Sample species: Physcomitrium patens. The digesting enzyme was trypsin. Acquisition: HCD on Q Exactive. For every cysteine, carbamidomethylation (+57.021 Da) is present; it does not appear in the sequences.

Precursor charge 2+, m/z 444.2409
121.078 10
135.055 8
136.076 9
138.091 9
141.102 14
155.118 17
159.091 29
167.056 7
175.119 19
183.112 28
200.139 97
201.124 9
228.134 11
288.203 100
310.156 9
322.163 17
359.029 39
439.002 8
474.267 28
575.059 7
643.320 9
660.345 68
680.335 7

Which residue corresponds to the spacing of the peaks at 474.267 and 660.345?
Observed 186.078, residue mass 186.079, matched to tryptophan (W).

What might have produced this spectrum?
NLWADLR
Confidence: confident, 98%

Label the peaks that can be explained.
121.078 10 unknown
135.055 8 unknown
136.076 9 unknown
138.091 9 unknown
141.102 14 unknown
155.118 17 unknown
159.091 29 imm W
167.056 7 unknown
175.119 19 y1
183.112 28 unknown
200.139 97 a2
201.124 9 unknown
228.134 11 b2
288.203 100 y2
310.156 9 unknown
322.163 17 y5-NH3^2+
359.029 39 unknown
439.002 8 unknown
474.267 28 y4
575.059 7 unknown
643.320 9 y5-NH3
660.345 68 y5
680.335 7 unknown

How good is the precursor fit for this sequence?
The calculated value is m/z 444.2403, and the resulting error is +1.3 ppm.